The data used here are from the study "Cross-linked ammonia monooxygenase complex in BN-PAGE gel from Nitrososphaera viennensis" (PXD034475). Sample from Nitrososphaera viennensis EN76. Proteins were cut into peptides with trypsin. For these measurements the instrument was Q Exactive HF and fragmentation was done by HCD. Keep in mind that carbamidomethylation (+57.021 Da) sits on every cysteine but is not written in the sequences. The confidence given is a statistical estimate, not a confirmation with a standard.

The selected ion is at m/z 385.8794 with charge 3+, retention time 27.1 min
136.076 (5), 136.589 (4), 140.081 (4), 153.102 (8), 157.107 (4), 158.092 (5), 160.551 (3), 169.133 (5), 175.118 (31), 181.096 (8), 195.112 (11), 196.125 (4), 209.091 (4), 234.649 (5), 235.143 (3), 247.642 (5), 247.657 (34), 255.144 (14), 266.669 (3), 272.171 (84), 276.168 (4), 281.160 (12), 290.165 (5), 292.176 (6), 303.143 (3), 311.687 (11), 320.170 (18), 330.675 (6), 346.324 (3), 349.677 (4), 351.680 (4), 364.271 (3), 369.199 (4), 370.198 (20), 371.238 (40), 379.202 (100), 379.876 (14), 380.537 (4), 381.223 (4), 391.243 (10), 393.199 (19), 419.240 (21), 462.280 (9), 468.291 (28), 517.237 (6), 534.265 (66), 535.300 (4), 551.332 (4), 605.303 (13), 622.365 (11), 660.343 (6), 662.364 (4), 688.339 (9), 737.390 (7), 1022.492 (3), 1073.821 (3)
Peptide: RYVDAT[Dehydrated]PVPR
How sure: fairly high, 90%
PTMs: dehydration on T6
Share of listed intensity explained: 64%
Backbone bonds with an ion: 8 of 9
Protein: Putative anaerobic ribonucleoside-triphosphate reductase (NVIE_020280, A0A060HM85)
Precursor neutral mass: 1154.616 Da
Assignments: 175.12 (y1), 272.17 (y2), 136.59 (y2²⁺), 371.24 (y3), 468.29 (y4), 234.65 (y4²⁺), 551.33 (y5), 276.17 (y5²⁺), 622.37 (y6), 311.69 (y6²⁺), 737.39 (y7), 369.20 (y7²⁺), 320.17 (b2), 419.24 (b3), 534.27 (b4), 605.30 (b5), 688.34 (b6), 393.20 (b7²⁺), 157.11 (y1-H2O), 158.09 (y1-NH3), 255.14 (y2-NH3), 303.14 (b2-NH3), 517.24 (b4-NH3), 292.18 (a2), 391.24 (a3), 660.34 (a6), 379.88 (parent-H2O³⁺), 153.10 (internal T[Dehydrated]P-CO), 181.10 (internal T[Dehydrated]P), 136.08 (immonium Y)